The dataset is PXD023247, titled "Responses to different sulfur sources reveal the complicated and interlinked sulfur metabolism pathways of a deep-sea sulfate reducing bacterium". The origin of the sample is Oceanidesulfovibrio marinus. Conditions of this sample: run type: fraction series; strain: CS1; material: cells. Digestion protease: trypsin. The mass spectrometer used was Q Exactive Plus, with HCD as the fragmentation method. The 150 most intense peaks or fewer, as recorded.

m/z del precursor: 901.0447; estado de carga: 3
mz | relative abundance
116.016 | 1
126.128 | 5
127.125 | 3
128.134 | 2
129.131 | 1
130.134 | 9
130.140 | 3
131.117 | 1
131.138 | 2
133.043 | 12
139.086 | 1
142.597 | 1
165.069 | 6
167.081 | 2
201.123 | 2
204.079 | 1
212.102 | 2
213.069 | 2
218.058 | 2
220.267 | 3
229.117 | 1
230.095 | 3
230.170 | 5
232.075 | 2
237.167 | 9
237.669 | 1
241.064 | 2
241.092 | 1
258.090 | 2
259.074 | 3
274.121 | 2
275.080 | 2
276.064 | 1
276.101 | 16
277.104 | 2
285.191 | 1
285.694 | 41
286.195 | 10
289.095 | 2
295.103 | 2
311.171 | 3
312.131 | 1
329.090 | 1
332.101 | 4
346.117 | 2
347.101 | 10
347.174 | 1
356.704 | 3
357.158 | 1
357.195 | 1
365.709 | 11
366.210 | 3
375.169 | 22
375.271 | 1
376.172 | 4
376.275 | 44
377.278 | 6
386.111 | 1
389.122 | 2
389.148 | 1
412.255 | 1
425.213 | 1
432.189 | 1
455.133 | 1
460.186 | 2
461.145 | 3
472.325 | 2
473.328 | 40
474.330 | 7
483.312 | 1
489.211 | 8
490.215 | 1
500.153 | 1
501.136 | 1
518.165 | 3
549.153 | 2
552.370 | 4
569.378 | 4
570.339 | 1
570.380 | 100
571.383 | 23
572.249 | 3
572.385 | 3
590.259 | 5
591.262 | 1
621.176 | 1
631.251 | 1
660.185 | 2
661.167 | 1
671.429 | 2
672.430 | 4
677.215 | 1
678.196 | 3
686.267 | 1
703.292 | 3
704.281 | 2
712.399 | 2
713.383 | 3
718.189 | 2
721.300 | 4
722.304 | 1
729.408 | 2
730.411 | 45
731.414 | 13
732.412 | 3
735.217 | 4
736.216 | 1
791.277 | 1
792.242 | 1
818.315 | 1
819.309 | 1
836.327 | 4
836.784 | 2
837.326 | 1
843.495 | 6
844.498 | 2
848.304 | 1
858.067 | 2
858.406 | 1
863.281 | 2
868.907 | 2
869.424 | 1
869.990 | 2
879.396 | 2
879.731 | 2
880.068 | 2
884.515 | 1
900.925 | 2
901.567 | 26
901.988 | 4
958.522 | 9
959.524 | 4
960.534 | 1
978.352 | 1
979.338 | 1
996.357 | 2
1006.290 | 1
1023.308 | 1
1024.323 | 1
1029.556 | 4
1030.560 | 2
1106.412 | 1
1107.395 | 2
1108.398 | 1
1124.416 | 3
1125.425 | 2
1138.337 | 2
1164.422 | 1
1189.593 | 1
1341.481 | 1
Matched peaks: {"126.128": "reporter ion", "127.125": "reporter ion", "128.134": "reporter ion", "129.131": "reporter ion", "130.134": "reporter ion", "130.140": "reporter ion", "131.138": "reporter ion", "133.043": "imm C(cam)", "201.123": "internal-DI-CO", "204.079": "internal-C[+57.0215]A-CO", "212.102": "b2-CH4SO", "218.058": "internal-GC[+57.0215]", "229.117": "internal-DI", "230.170": "intact tag", "232.075": "internal-C[+57.0215]A", "237.167": "y2++", "237.669": "y2++ isotope", "258.090": "b2-H2O", "259.074": "b2-NH3", "274.121": "internal-IC[+57.0215]", "275.080": "internal-NC[+57.0215]", "276.064": "internal-DC[+57.0215]", "276.101": "b2", "277.104": "b2 isotope", "285.694": "y3++", "286.195": "y3++ isotope", "289.095": "internal-C[+57.0215]Q", "311.171": "b3-CH4SO", "332.101": "internal-C[+57.0215]GN", "346.117": "internal-C[+57.0215]QG", "347.101": "internal-C[+57.0215]AD", "347.174": "a3", "357.158": "b3-H2O", "357.195": "y4-NH3++", "365.709": "y4++", "366.210": "y4++ isotope", "375.169": "b3", "376.172": "b3 isotope", "376.275": "y1", "377.278": "y1 isotope", "389.122": "internal-GC[+57.0215]GN", "389.148": "internal-DIC[+57.0215]", "425.213": "b4-CH4SO", "460.186": "internal-C[+57.0215]ADI", "461.145": "internal-DC[+57.0215]QG", "473.328": "y2", "474.330": "y2 isotope", "489.211": "b4", "490.215": "b4 isotope", "552.370": "y3-H2O", "570.380": "y3", "571.383": "y3 isotope", "572.249": "b5-H2O", "572.385": "y3 2nd isotope", "590.259": "b5", "591.262": "b5 isotope", "703.292": "b6-H2O", "712.399": "y4-H2O", "713.383": "y4-NH3", "721.300": "b6", "722.304": "b6 isotope", "730.411": "y4", "731.414": "y4 isotope", "732.412": "y4 2nd isotope", "818.315": "b7-H2O", "836.327": "b7", "837.326": "b7 isotope", "843.495": "y5", "844.498": "y5 isotope", "958.522": "y6", "959.524": "y6 isotope", "960.534": "y6 2nd isotope", "978.352": "b8-H2O", "979.338": "b8-NH3", "996.357": "b8", "1029.556": "y7", "1030.560": "y7 isotope", "1106.412": "b9-H2O", "1107.395": "b9-NH3", "1108.398": "b9-NH3 isotope", "1124.416": "b9", "1125.425": "b9 isotope", "1189.593": "y8"}
Candidate: M[+15.9949]QVNTMDC[+57.0215]QGC[+57.0215]GNC[+57.0215]ADIC[+57.0215]PPK[+229.1629]
Confidence in the match: 0.99
Modifications: oxidation on M1, carbamidomethylation on C8, carbamidomethylation on C11, carbamidomethylation on C14, carbamidomethylation on C18 and a TMT 6/10/11-plex tag on K21 | Precursor error: +1.0 ppm | Explained intensity: 80% | Source protein: Pyruvate:ferredoxin oxidoreductase (nifJ, A0ABX6NC80) | Order not shown by the fragments: M1-Q2, G10-N13